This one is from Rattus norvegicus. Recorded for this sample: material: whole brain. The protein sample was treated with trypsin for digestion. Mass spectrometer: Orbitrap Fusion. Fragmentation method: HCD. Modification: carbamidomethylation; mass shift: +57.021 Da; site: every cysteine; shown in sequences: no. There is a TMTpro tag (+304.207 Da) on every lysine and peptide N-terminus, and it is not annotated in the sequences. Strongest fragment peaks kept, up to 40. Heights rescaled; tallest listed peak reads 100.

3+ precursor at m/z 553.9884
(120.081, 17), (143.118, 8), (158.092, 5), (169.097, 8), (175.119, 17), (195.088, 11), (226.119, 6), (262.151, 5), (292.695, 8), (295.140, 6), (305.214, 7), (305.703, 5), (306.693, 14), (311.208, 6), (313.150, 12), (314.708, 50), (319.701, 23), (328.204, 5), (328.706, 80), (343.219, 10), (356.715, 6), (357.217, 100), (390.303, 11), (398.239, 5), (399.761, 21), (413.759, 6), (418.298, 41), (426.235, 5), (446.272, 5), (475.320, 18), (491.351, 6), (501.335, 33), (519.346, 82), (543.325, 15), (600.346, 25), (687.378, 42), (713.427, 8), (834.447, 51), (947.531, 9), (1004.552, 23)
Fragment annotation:
- 158.092: y1-NH3
- 175.119: y1
- 195.088: int(HG)
- 305.214: tag ion
- 319.701: b3-H2O(2+)
- 328.706: b3(2+)
- 357.217: b4(2+)
- 413.759: b5(2+)
- 491.351: a2
- 501.335: b2-H2O
- 519.346: b2
- 713.427: b4
- 834.447: y7
- 947.531: y8
- 1004.552: y9
Call: TIHGISVSTVWR (0.85)
Modifications: only the fixed ones | Molecular formula: C69[13C]7H123N19[15N]2O20 | Calculated mass: 1658.9429 Da | Error: +0.3 ppm | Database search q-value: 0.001 | Source protein: Microtubule-associated protein 7 (Map7, A0A8I6GKH8) | Species: Rattus norvegicus | Observed mass: 1658.943 Da | Stretches of unproven order: T1-I2, S6-W11